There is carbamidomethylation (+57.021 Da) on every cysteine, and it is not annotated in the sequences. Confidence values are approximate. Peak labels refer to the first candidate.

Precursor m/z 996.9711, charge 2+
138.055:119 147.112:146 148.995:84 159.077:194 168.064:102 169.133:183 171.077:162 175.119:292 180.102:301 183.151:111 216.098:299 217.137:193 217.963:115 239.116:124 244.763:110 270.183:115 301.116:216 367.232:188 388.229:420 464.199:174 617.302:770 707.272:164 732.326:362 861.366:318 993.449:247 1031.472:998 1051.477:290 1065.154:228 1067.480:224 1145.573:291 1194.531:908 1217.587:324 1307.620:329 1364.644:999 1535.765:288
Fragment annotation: y_1 +R at 175.119, y_3 +VN at 388.229, y_6 +GGD at 617.302, y_7 +D at 732.326, y_8 +E at 861.366, y_10 +GL at 1031.472, y_11 +Y at 1194.531, y_12 +L at 1307.620, y_13 +G at 1364.644, b_2 +SA at 159.077, b_3 +G at 216.098, int GAGD at 301.116
Peptide candidates:
#1 SAGAGDGLGLYGLEDGGDVNR - very high
Precursor mass error: +4.6 ppm
Cleavages seen: 11 of 20
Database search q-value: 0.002
Termini: one end was not made by the enzyme

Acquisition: Enzyme used for proteolysis: trypsin. The spectra were recorded with HCD fragmentation.